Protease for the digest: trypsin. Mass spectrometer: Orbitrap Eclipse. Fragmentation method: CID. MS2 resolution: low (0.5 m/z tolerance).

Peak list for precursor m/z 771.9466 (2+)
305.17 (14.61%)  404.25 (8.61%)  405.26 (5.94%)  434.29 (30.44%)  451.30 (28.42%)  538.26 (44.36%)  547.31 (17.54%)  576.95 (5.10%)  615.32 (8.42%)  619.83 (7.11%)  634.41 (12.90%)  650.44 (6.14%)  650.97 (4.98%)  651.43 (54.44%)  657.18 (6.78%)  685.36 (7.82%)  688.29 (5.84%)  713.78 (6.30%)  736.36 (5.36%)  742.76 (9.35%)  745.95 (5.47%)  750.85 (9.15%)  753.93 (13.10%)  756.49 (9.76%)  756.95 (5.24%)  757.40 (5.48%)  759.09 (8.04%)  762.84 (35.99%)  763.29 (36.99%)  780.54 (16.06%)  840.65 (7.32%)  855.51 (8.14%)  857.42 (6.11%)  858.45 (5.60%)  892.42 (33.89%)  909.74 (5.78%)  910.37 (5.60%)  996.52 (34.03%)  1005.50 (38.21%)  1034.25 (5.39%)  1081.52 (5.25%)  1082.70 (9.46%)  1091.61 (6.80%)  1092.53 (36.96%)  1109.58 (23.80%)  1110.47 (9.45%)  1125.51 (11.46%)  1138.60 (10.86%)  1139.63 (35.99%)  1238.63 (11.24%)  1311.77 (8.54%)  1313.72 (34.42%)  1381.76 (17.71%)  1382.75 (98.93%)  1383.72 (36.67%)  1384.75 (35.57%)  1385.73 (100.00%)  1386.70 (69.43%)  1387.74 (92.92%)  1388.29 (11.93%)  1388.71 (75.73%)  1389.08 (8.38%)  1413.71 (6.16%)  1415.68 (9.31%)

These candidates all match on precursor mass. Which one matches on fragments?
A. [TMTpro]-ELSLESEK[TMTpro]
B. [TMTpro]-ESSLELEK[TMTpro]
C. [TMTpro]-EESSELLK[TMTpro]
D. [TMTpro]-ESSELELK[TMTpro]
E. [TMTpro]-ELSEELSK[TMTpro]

Candidate E.

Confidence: 99%
Peak annotations:
651.43,y3
538.26,y2
1005.50,b6
1092.53,b7
762.84,parent-H2O^2+
996.52,y6
892.42,b5
434.29,b1
451.30,y1
1109.58,y7
547.31,b2
780.54,y4
634.41,b3 or y3-NH3
1110.47,y7 M+1
1091.61,y7-H2O